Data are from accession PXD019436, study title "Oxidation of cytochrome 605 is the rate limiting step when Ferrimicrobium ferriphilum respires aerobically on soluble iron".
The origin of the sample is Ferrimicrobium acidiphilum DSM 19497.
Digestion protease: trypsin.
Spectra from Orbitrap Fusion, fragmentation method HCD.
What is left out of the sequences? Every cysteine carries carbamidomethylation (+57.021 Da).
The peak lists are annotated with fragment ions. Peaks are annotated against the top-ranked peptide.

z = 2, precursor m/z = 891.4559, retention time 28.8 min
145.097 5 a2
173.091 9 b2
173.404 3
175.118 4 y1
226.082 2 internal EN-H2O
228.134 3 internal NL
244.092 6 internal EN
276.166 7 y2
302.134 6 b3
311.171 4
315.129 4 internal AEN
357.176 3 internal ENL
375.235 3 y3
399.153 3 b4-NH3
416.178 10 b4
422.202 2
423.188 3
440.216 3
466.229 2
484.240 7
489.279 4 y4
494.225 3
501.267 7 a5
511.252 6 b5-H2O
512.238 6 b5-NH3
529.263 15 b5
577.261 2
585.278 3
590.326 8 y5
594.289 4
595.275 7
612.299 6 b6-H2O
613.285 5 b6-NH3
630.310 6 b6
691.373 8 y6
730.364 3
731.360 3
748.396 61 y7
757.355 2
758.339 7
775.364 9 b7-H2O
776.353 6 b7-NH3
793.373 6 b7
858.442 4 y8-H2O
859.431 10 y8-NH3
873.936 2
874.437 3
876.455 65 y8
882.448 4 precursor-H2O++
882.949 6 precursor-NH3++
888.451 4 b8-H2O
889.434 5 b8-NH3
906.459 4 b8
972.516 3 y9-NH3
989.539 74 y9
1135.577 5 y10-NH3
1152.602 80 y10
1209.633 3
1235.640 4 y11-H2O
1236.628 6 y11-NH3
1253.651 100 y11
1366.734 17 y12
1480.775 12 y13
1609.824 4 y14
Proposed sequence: TAENLTYLQGTTNVTR
Confidence in the match: 0.99
Also possible: none close
Formula: C75H124N22O28; Precursor mass error: +1.0 ppm; Share of listed intensity explained: 90%; Cleavages seen: 14 of 15; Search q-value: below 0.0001; Protein's organism: Ferrimicrobium acidiphilum; Observed mass: 1780.897 Da; Residues whose order the peaks leave open: T1-A2